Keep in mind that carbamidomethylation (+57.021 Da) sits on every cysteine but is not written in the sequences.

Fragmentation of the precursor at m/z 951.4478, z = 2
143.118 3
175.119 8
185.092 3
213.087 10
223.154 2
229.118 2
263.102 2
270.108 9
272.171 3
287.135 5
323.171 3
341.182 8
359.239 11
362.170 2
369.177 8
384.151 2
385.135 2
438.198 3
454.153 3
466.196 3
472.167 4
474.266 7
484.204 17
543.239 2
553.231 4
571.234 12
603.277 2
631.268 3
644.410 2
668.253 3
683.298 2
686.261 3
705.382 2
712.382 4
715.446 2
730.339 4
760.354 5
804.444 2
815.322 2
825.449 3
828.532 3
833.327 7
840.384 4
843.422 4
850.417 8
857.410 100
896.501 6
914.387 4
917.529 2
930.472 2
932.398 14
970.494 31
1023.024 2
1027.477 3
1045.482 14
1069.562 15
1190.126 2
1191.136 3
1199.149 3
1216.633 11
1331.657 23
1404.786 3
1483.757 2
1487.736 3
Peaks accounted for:
y1: 175.119
y3: 359.239
y4: 474.266
y7: 760.354
y8: 857.410
y9: 970.494
y10: 1069.562
y11: 1216.633
y12: 1331.657
y14: 1487.736
y16^2: 850.417
b5: 472.167
b6: 571.234
b7: 686.261
b8: 833.327
b9: 932.398
b10: 1045.482
y8-NH3: 840.384
b5-H2O: 454.153
b7-H2O: 668.253
b8-H2O: 815.322
b9-H2O: 914.387
b10-H2O: 1027.477
a6: 543.239
int. DP-CO: 185.092
int. DP: 213.087
int. DF: 263.102
int. PDG: 270.108
int. VDF: 362.170
int. PDGV: 369.177
int. PGND: 384.151
int. DPDG: 385.135
int. PDGVD: 484.204
int. PDGVDF: 631.268
Proposed peptide: SDPDGVDFVIPGNDDAIR
ID confidence: high
Not ruled out: none
Mods: none | Calculated monoisotopic mass: 1900.8803 Da | Intensity explained: 80% | Bond coverage: 12 of 17 | Measured neutral mass: 1900.881 Da | Stretches of unproven order: S1-D2, P3-D4, G12-D14, A16-I17

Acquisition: Experimental condition: method: data-dependent acquisition. The peptides come from proteins digested with trypsin. The peptide ions were fragmented by HCD.